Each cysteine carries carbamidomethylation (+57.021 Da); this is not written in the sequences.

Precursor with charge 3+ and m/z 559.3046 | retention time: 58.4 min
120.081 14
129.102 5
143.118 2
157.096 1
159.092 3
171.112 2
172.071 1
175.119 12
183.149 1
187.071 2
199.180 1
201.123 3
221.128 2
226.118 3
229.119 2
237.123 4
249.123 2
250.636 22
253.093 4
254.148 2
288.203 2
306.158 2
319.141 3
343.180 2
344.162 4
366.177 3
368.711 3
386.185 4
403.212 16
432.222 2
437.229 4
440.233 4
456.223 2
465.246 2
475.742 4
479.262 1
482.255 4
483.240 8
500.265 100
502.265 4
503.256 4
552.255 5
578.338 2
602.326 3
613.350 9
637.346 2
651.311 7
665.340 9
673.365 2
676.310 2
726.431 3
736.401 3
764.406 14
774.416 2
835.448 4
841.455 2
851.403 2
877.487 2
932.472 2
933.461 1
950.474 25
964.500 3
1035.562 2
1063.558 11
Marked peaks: y1 at 175.119; y2 at 306.158; y3 at 403.212; y4 at 500.265; y4(2+) at 250.636; y5 at 613.350; y6 at 726.431; y7 at 841.455; b3 at 437.229; b4 at 552.255; b5 at 665.340; b6 at 764.406; b7 at 835.448; b8 at 950.474; b8(2+) at 475.742; b9 at 1063.558; b11(2+) at 637.346; y3-17 at 386.185; y4-18 at 482.255; y4-17 at 483.240; y13-18(2+) at 736.401; b8-18 at 932.472; a9 at 1035.562; internal VA-28 at 143.118; internal VA at 171.112; internal AD at 187.071; internal DL-28 at 201.123; internal DL at 229.119; internal HD at 253.093; internal LHD at 366.177; internal HDLV at 465.246; internal LHDL at 479.262; imm W at 159.092
Hits:
  WLHDLVADLLPPMR (0.99)
Modifications: none | Calculated monoisotopic mass: 1674.8916 Da | Intensity explained: 76% | Bonds covered: 11 of 13 | Taxon: Frankia alni | Order taken from the database: W1-H3

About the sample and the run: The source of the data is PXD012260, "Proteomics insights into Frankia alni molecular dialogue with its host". Sample organism: Frankia alni ACN14a. The proteins had been digested by trypsin. Instrument | Q Exactive.